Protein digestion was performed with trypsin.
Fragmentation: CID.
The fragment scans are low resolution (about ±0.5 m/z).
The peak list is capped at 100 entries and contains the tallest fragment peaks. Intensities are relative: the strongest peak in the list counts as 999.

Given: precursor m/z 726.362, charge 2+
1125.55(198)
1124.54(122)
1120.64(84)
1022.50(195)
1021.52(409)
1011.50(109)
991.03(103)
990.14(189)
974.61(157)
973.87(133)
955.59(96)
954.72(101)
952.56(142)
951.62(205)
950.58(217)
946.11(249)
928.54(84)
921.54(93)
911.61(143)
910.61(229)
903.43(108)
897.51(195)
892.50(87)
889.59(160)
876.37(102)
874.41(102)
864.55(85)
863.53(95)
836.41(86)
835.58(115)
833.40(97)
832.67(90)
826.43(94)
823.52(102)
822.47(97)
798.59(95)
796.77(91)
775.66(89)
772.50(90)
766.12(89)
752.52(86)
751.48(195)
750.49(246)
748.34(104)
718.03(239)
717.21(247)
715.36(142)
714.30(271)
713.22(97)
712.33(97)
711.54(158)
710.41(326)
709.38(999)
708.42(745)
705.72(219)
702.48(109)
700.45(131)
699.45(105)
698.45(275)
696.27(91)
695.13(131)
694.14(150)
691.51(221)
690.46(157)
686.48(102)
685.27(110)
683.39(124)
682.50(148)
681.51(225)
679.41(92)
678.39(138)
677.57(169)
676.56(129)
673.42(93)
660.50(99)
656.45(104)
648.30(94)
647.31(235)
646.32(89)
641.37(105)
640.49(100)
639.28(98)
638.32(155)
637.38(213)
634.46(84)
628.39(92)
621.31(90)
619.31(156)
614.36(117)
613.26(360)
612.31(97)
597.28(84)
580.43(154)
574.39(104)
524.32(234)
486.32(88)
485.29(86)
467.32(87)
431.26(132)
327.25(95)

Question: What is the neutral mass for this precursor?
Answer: 1450.709 Da [(m/z − 1.00728) × 2].

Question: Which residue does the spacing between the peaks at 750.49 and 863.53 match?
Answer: A difference of 113.04 is observed; it matches leucine or isoleucine (L/I), residue mass 113.08.

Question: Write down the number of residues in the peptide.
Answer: Length: 13 residues.

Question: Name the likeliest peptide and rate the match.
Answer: C(cam)GNVASILIFDDK
Match probability: 0.99

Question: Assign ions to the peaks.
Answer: 524.32 [y4], 637.38 [y5], 750.49 [y6], 863.53 [y7], 950.58 [y8], 1021.52 [y9], 1120.64 [y10], 431.26 [b4], 928.54 [b9], 485.29 [b5-NH3], 1022.50 [y9 iso1]

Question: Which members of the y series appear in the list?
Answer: y4, y5, y6, y7, y8, y9 and y10.

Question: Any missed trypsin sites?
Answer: There are none.

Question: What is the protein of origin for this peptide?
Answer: Serine/threonine-protein phosphatase (CHLRE_06g308350v5, A8IMP0), residues 267 to 279.